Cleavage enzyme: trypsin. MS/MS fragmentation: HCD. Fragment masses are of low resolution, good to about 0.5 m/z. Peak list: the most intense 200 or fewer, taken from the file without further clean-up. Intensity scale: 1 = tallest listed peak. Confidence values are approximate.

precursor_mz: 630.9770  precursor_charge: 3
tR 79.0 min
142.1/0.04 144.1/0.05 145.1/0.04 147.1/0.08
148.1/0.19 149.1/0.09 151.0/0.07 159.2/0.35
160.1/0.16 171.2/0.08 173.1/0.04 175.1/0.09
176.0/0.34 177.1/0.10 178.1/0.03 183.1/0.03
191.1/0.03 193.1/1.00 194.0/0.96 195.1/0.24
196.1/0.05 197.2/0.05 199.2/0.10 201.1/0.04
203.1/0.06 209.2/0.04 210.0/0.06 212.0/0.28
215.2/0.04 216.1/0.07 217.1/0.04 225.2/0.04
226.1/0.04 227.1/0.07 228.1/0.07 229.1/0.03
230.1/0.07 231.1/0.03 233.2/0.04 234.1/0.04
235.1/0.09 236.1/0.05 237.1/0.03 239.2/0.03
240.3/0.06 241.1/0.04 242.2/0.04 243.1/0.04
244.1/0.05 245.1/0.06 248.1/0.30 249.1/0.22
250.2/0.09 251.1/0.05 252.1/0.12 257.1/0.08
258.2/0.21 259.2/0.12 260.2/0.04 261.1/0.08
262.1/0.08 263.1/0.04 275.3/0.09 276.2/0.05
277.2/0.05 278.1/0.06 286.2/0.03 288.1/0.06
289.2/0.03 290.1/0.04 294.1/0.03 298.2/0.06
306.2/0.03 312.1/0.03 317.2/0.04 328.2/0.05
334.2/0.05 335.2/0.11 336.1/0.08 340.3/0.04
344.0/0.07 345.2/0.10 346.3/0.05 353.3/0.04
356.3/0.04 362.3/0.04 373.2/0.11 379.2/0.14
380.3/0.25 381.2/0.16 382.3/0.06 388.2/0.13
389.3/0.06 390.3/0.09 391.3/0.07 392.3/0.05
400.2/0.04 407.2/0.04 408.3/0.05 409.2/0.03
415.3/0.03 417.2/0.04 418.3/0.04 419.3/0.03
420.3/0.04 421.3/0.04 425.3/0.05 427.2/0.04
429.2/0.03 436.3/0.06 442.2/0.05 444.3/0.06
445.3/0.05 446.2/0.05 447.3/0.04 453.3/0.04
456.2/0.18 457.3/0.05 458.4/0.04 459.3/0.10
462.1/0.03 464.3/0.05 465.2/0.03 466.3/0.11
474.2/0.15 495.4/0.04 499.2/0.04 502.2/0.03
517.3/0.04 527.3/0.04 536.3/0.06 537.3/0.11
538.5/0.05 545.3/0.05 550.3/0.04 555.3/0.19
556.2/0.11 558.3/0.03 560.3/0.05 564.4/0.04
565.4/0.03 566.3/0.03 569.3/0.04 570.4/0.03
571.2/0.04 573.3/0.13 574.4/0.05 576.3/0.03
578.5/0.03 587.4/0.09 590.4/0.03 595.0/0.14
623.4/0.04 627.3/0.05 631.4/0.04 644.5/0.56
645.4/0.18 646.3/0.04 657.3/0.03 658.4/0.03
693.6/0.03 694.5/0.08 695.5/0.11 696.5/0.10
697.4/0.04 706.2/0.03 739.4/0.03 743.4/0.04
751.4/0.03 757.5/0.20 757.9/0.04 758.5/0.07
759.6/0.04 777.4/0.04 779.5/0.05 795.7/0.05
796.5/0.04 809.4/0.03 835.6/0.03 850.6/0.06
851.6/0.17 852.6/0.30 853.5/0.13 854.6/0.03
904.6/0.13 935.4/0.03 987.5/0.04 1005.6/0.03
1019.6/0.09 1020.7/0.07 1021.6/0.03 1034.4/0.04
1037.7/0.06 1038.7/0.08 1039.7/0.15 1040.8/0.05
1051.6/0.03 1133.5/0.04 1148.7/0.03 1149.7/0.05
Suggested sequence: (cam)-AEDTVAVEDFLGQNGLR 70%; or AE(cam)DTVAVEDFLGQNGLR 5%
Same sequence; the site is what is uncertain.
Peak assignments (first sequence): 175.1 is y1, 258.2 is b2, 345.2 is y3, 373.2 is b3, 456.2 is b4-H2O, 457.3 is b4-H2O iso1, 459.3 is y4, 474.2 is b4, 555.3 is b5-H2O, 573.3 is b5, 574.4 is b5 iso1, 587.4 is y5, 644.5 is y6, 645.4 is y6 iso1, 743.4 is b7, 757.5 is y7, 904.6 is y8, 987.5 is b9, 1019.6 is y9, 1020.7 is y9 iso1, 1148.7 is y10